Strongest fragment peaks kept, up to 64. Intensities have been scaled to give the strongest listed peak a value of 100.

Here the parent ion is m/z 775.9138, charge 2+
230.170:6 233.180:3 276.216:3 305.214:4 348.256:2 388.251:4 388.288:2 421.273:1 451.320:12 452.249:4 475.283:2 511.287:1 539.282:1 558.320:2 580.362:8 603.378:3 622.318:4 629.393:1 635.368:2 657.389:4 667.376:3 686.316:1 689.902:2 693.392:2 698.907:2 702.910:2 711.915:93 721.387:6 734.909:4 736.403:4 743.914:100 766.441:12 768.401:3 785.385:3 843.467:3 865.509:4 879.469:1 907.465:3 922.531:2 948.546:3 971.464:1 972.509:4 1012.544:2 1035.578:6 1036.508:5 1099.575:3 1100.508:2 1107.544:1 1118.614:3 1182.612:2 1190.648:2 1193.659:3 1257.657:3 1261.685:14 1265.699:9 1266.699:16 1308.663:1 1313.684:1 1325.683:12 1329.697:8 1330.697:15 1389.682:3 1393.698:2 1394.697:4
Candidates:
1. (+304.21)-M(+15.99)SM(+15.99)VWEK(+304.21)	90%
Formula: C56[13C]14H113N11[15N]4O19S2; Bonds covered: 6 of 6; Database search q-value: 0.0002; Protein match: Dihydropyrimidinase-related protein 4 (DPYSL4, O14531); Protein's organism: Homo sapiens
Fragment annotation:
230.170 6 n/a
233.180 3 n/a
276.216 3 n/a
305.214 4 intact tag
348.256 2 n/a
388.251 4 n/a
388.288 2 n/a
421.273 1 n/a
451.320 12 y1
452.249 4 b1
475.283 2 b2-CH4SO
511.287 1 a2
539.282 1 b2
558.320 2 n/a
580.362 8 y2
603.378 3 n/a
622.318 4 b3-CH4SO
629.393 1 n/a
635.368 2 n/a
657.389 4 n/a
667.376 3 n/a
686.316 1 b3
689.902 2 n/a
693.392 2 n/a
698.907 2 n/a
702.910 2 n/a
711.915 93 n/a
721.387 6 b4-CH4SO
734.909 4 n/a
736.403 4 n/a
743.914 100 precursor-CH4SO^2+
766.441 12 y3
768.401 3 n/a
785.385 3 b4
843.467 3 n/a
865.509 4 y4
879.469 1 n/a
907.465 3 b5-CH4SO
922.531 2 n/a
948.546 3 y5-CH4SO
971.464 1 b5
972.509 4 n/a
1012.544 2 y5
1035.578 6 y6-CH4SO
1036.508 5 b6-CH4SO
1099.575 3 y6
1100.508 2 b6
1107.544 1 n/a
1118.614 3 n/a
1182.612 2 n/a
1190.648 2 n/a
1193.659 3 n/a
1257.657 3 n/a
1261.685 14 n/a
1265.699 9 n/a
1266.699 16 n/a
1308.663 1 n/a
1313.684 1 n/a
1325.683 12 n/a
1329.697 8 n/a
1330.697 15 n/a
1389.682 3 n/a
1393.698 2 n/a
1394.697 4 n/a

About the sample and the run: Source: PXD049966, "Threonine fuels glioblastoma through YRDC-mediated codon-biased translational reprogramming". organism=Homo sapiens. Recorded for this sample: strain: GSC456; material: glioblastoma stem cells; health: glioblastoma; fraction: 04. Proteins were proteolysed with trypsin. Measured on Orbitrap Fusion Lumos (HCD).